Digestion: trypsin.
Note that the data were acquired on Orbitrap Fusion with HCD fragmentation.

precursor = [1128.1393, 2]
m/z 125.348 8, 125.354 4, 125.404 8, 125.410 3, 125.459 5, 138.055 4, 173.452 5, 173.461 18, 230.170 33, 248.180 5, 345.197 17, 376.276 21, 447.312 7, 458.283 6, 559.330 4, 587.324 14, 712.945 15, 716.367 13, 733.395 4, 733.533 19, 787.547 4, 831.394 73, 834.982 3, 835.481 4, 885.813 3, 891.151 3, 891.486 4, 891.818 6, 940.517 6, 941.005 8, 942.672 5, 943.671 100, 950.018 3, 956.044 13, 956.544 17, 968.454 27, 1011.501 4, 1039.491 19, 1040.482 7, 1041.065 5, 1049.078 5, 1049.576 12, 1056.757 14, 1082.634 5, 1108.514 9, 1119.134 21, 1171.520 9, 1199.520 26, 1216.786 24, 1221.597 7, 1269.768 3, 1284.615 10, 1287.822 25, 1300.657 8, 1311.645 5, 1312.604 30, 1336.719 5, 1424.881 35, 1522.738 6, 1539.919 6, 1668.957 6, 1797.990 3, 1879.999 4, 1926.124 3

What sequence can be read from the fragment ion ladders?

The precursor at m/z 1128.1393 with charge 2+ has a neutral mass of 2254.264 Da.

Series: y; read from: C-terminus; start: water plus a proton (19.018):
y1 376.276: +357.258 = K(+229.16)
y2 733.533: +357.257 = K(+229.16)
y4 943.671: +210.138 = a gap that could be L/I + P
y5 1056.757: +113.086 = L/I
y6 1216.786: +160.029 = C(+57.02)
y7 1287.822: +71.036 = A
y8 1424.881: +137.059 = H
y9 1539.919: +115.038 = D
y10 1668.957: +129.038 = E
y11 1797.990: +129.033 = E
Remaining mass between the last y ion and MH+: 457.28 = a gap that could be D + L/I, or E + V, after taking off the terminal +229.16

b ions read from the N-terminal end; the starting point is a proton (1.007):
b1 345.197: +344.190 = D with the terminal +229.16
b2 458.283: +113.086 = L/I
b3 587.324: +129.041 = E
b4 716.367: +129.043 = E
b5 831.394: +115.027 = D
b6 968.454: +137.060 = H
b7 1039.491: +71.037 = A
b8 1199.520: +160.029 = C(+57.02)
b9 1312.604: +113.084 = L/I
b11 1522.738: +210.134 = a gap that could be L/I + P
b12 1879.999: +357.261 = K(+229.16)
Going from the last b ion to the whole peptide (MH+ minus water): 357.26 = K(+229.16)

From these steps alone: (+229.16)-DLEEDHAC(+57.02)L{210.134}K(+229.16)K(+229.16). Mass does not tell L from I, so L stands for either.

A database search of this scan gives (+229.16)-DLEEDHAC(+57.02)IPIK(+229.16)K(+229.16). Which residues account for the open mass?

PI weighs 210.137, for the gap of 210.134.
Peptide mass: 2254.260 Da (calculated).

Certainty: 99%
Peak labels:
m/z 230.170: intact tag
m/z 345.197: b(1)
m/z 376.276: y(1)
m/z 458.283: b(2)
m/z 559.330: a(3)
m/z 587.324: b(3)
m/z 712.945: y(8)++
m/z 716.367: b(4)
m/z 733.533: y(2)
m/z 831.394: b(5)
m/z 834.982: y(10)++
m/z 835.481: y(10)++ iso1
m/z 943.671: y(4)
m/z 956.044: y(12)++
m/z 956.544: y(12)++ iso1
m/z 968.454: b(6)
m/z 1011.501: a(7)
m/z 1039.491: b(7)
m/z 1056.757: y(5)
m/z 1119.134: prec-H2O++
m/z 1171.520: a(8)
m/z 1199.520: b(8)
m/z 1216.786: y(6)
m/z 1284.615: a(9)
m/z 1287.822: y(7)
m/z 1312.604: b(9)
m/z 1424.881: y(8)
m/z 1522.738: b(11)
m/z 1539.919: y(9)
m/z 1668.957: y(10)
m/z 1797.990: y(11)
m/z 1879.999: b(12)